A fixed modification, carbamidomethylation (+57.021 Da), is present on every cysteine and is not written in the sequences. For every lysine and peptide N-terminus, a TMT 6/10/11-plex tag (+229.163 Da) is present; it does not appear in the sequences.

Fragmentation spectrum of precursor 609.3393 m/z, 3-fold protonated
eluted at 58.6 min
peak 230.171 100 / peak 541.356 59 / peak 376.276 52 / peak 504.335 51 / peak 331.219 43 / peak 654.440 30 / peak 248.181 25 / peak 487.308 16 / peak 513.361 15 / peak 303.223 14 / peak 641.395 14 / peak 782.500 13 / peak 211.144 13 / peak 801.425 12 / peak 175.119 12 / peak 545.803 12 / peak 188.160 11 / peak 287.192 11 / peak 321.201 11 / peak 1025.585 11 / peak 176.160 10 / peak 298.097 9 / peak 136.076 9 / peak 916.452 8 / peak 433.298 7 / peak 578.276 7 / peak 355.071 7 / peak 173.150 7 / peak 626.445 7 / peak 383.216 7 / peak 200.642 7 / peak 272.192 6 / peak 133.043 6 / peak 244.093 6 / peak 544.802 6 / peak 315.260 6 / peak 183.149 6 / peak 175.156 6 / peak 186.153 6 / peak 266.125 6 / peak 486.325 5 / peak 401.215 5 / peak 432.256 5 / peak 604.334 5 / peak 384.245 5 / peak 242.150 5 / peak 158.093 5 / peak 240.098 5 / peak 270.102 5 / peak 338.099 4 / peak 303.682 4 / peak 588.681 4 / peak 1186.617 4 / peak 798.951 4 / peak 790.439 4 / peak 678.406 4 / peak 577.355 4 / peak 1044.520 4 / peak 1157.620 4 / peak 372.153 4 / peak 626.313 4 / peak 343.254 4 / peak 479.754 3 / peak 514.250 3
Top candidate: TPLLQQDCHQK 0.99
Modifications: only the fixed ones
Chemical formula: C73[13C]8H134N20[15N]2O23S
Explained intensity: 70%
Bonds covered: 9 of 10
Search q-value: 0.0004
Order not shown by the fragments: P2-L3
Interpreted peaks:
ion	m/z
immonium C(cam)	133.043
internal PL-CO	183.149
internal PL	211.144
whole tag	230.171
internal LQ	242.150
internal QD	244.093
internal HQ	266.125
internal CH-CO	270.102
internal CH	298.097
a1	303.223
y3++	321.201
b1	331.219
internal QQD	372.153
y1	376.276
y4++	401.215
y2-H2O	486.325
y2-NH3	487.308
y2	504.335
a3	513.361
y6-NH3++	514.250
b3	541.356
y7-NH3++	578.276
a4	626.445
y3	641.395
b4	654.440
b5	782.500
y4	801.425
y5	916.452
b7	1025.585
y6	1044.520

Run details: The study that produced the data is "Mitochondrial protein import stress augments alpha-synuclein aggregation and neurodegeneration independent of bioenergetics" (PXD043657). Biological source: Mus musculus. Sample details: material: spinal cord, Triton X-100 insoluble fraction; extract: 0.5% Triton X-100 insoluble fraction. Proteins were proteolysed with trypsin. The mass spectrometer used for acquisition was Orbitrap Fusion Lumos.